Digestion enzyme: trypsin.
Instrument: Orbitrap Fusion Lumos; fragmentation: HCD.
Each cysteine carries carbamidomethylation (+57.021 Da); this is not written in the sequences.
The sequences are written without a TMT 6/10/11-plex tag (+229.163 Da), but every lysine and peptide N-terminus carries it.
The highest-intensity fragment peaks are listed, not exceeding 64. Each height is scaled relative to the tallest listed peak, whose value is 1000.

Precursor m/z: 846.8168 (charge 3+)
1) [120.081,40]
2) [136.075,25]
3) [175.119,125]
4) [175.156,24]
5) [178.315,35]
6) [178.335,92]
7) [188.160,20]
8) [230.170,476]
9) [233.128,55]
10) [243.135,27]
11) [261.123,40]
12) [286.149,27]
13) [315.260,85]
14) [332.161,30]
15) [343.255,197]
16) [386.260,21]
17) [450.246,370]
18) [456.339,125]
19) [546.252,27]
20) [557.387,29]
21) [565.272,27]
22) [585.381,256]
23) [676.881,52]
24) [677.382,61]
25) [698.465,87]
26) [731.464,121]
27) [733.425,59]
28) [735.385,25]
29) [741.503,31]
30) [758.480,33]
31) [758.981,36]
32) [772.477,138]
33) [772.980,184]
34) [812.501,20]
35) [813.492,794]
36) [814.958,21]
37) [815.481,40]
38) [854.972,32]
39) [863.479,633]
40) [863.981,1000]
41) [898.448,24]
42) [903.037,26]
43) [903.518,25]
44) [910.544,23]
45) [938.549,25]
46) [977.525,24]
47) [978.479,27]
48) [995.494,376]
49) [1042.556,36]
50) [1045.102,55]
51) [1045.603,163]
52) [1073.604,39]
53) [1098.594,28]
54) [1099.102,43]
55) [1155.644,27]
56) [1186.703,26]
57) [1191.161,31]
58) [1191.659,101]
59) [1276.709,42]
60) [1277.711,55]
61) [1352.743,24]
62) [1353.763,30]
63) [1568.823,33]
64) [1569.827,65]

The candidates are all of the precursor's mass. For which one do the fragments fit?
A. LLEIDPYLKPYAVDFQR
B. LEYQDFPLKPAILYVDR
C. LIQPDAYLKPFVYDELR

A

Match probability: 99%
Fragment ions:
y1	175.119
y3	450.246
y4	565.272
y6	735.385
y7	898.448
y8	995.494
y9	1352.743
y9^2	676.881
y10^2	733.425
y11^2	814.958
y12^2	863.479
y14^2	977.525
y16^2	1098.594
b1	343.255
b2	456.339
b3	585.381
b4	698.465
b5	813.492
b6	910.544
b7	1073.604
b8	1186.703
b9^2	772.477
b14^2	1045.102
y2-NH3	286.149
y8-NH3	978.479
y12-NH3^2	854.972
b10-NH3^2	812.501
a1	315.260
a3	557.387
int. PY-CO	233.128
int. LE	243.135
int. PY	261.123
int. PYA	332.161
int. PYAVD	546.252
int. PYLK	731.464
imm(F)	120.081
imm(Y)	136.075
cleaved tag	230.170
y9^2 13C	677.382
b9^2 13C	772.980
y12^2 13C	863.981
y16^2 13C	1099.102